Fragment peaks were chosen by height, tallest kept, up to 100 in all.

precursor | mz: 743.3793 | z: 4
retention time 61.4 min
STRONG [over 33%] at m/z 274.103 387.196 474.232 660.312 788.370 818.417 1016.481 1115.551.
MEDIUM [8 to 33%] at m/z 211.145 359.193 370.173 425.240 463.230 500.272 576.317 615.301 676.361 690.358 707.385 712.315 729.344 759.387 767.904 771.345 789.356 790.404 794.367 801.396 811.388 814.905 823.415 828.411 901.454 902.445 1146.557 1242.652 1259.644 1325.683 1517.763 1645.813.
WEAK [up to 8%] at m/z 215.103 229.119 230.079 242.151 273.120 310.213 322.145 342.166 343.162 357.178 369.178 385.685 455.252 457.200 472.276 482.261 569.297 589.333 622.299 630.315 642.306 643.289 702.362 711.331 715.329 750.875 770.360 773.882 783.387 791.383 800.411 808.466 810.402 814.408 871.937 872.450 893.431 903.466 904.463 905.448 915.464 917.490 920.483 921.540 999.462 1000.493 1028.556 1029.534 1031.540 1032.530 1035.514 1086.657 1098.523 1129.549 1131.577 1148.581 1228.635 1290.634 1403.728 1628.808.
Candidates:
- TGDLLDNVPVHELNQPIVDLQWSPDR 99%
Elemental formula: C131H204N36O43 | Precursor mass error: -0.1 ppm | Intensity explained: 72% | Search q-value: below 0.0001 | Protein match: Eukaryotic translation initiation factor 3 subunit I (TIF34, A0A2H3FFC3) | Location: 178-203 | Species: Gibberella zeae
Identified fragments: 387.20 (y3 +PDR) | 474.23 (y4 +S) | 660.31 (y5 +W) | 788.37 (y6 +Q) | 901.45 (y7 +L) | 1016.48 (y8 +D) | 1115.55 (y9 +V) | 1228.64 (y10 +I) | 1325.68 (y11 +P) | 274.10 (b3 +TGD) | 500.27 (b5 +LL) | 615.30 (b6 +D) | 729.34 (b7 +N) | 828.41 (b8 +V) | 1290.63 (b12) | 1403.73 (b13 +L) | 702.36 (b13++) | 1517.76 (b14 +N) | 759.39 (b14++) | 1645.81 (b15 +Q) | 823.42 (b15++) | 871.94 (b16++ +P) | 273.12 (y2-NH3) | 370.17 (y3-NH3) | 457.20 (y4-NH3) | 642.31 (y5-H2O) | 643.29 (y5-NH3) | 322.15 (y5-NH3++) | 770.36 (y6-H2O) | 771.35 (y6-NH3) | 385.69 (y6-H2O++) | 999.46 (y8-NH3) | 1098.52 (y9-NH3) | 369.18 (b4-H2O) | 482.26 (b5-H2O) | 711.33 (b7-H2O) | 712.32 (b7-NH3) | 810.40 (b8-H2O) | 811.39 (b8-NH3) | 750.88 (b14-NH3++) | 1628.81 (b15-NH3) | 814.41 (b15-H2O++) | 814.91 (b15-NH3++) | 472.28 (a5) | 800.41 (a8) | 211.15 (int PI) | 215.10 (int VD) | 229.12 (int DL) | 230.08 (int DN) | 242.15 (int LQ) | 310.21 (int PIV) | 343.16 (int LDN) | 357.18 (int ELN) | 425.24 (int PIVD) | 463.23 (int PVHE) | 576.32 (int PVHEL) | 690.36 (int PVHELN)

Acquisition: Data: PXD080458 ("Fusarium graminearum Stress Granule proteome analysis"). Material from Fusarium graminearum was analysed. Stress granule-enriched fraction separated by SDS-PAGE; bands excised and trypsin digested; EASY-nLC-1000 with PepMap C18, 90 min gradient; Q Exactive, positive mode, data-dependent top-10 HCD. Sample details: extract: stress granule-enriched fraction. Protein cleavage by trypsin. Which instrument? Q Exactive.